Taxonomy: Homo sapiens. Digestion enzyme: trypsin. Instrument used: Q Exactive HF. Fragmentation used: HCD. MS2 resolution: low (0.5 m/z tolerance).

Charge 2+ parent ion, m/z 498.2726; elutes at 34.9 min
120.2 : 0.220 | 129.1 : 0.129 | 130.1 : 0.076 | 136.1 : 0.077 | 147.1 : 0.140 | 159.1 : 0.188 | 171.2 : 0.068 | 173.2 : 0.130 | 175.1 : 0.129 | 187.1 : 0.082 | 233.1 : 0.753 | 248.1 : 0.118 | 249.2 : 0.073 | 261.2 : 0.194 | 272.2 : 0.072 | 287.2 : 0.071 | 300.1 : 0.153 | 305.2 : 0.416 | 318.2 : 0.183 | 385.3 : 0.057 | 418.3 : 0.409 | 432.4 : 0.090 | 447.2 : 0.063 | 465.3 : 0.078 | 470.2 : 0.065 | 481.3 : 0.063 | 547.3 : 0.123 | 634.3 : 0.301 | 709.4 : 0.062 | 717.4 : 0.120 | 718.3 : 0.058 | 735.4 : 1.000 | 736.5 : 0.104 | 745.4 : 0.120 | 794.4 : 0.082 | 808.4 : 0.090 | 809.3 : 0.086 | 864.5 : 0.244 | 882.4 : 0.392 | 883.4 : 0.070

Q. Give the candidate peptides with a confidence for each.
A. IFTSEIGTK
ID confidence: 0.99
Competing matches: none

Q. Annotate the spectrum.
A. 147.1 [y1+ +K], 248.1 [y2+ +T], 305.2 [y3+ +G], 418.3 [y4+ +I], 547.3 [y5+ +E], 634.3 [y6+ +S], 318.2 [y6++], 735.4 [y7+ +T], 882.4 [y8+ +F], 261.2 [b2+ +IF], 129.1 [y1-H2O+], 287.2 [y3-H2O+], 717.4 [y7-H2O+], 864.5 [y8-H2O+], 233.1 [a2+], 120.2 [immonium F], 736.5 [y7+ isotope], 883.4 [y8+ isotope]